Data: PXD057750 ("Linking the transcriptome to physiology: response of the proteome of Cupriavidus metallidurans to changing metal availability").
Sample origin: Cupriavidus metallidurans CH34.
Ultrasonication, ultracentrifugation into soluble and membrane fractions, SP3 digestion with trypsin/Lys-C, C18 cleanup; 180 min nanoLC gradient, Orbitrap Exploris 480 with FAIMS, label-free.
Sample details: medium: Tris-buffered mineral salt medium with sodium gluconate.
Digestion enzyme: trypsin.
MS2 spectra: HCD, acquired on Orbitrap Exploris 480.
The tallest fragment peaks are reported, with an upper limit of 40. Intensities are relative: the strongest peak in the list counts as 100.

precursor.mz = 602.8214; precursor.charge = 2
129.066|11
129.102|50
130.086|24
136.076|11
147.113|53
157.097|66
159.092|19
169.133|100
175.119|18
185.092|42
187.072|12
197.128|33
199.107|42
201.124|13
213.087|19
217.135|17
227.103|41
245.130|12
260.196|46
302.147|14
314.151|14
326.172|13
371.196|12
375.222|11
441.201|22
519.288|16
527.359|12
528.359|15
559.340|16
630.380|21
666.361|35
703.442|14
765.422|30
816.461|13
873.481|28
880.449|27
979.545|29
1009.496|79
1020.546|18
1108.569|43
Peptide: SPFGWAALDIK (confident)
Modifications: none
Molecular formula: C58H85N13O15
Precursor mass error: -0.5 ppm
Intensity explained: 39%
Bonds covered: 8 of 10
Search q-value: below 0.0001
From protein: Exonuclease (Rmet_3434, Q1LHS0)
Taxon: Cupriavidus metallidurans
Precursor neutral mass: 1203.628 Da
Stretches of unproven order: S1-P2, A7-L8
Annotated peaks: 157.097 a2, 147.113 y1, 129.102 y1-H2O, 260.196 y2, 185.092 b2, 873.481 y8, 130.086 y1-NH3, 630.380 y6, 159.092 W immonium, 1020.546 y9, 559.340 y5, 314.151 b3-H2O, 302.147 int. PFG, 816.461 y7, 375.222 y3